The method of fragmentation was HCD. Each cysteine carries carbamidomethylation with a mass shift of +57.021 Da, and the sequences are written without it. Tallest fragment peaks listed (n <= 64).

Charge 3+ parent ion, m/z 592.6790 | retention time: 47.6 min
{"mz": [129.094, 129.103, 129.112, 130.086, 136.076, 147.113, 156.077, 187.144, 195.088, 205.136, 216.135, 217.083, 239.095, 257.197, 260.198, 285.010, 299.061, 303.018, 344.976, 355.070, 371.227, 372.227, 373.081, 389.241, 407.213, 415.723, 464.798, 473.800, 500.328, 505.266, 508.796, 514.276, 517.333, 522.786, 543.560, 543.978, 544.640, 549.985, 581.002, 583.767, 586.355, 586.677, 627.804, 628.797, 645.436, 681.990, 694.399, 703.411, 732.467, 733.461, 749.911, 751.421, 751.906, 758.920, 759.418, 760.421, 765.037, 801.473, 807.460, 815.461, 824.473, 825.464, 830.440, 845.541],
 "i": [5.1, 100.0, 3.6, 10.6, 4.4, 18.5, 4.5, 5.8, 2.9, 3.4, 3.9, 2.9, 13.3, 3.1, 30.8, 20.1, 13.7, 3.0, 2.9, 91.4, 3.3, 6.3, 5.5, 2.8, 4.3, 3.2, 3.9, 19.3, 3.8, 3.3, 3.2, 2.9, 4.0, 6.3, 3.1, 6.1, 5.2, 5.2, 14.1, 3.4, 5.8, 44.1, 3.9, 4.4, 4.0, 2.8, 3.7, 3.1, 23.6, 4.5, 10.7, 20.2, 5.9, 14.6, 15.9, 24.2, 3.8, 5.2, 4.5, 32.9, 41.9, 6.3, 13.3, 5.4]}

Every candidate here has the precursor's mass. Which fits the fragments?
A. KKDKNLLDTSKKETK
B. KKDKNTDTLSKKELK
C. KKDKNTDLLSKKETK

KKDKNTDTLSKKELK (B). Matched b and y ions: 8 for A, 20 for B and 11 for C.

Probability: 99%
Interpreted peaks: 129.103 (b2++); 130.086 (y1-NH3); 147.113 (y1); 216.135 (internal-SK); 217.083 (internal-TD); 257.197 (b2); 260.198 (y2); 371.227 (y3-H2O); 372.227 (b3); 389.241 (y3); 407.213 (b7-NH3++); 415.723 (b7++); 464.798 (y8-H2O++); 473.800 (y8++); 500.328 (b4); 514.276 (b9-NH3++); 517.333 (y4); 522.786 (b9++); 549.985 (y14+++); 586.677 (parent-H2O+++); 645.436 (y5); 694.399 (b12++); 732.467 (y6); 749.911 (b13-H2O++); 751.421 (y13-H2O++); 751.906 (y13-NH3++); 758.920 (b13++); 759.418 (b13++ isotope); 760.421 (y13++); 815.461 (b14++); 824.473 (y14++); 830.440 (b7); 845.541 (y7)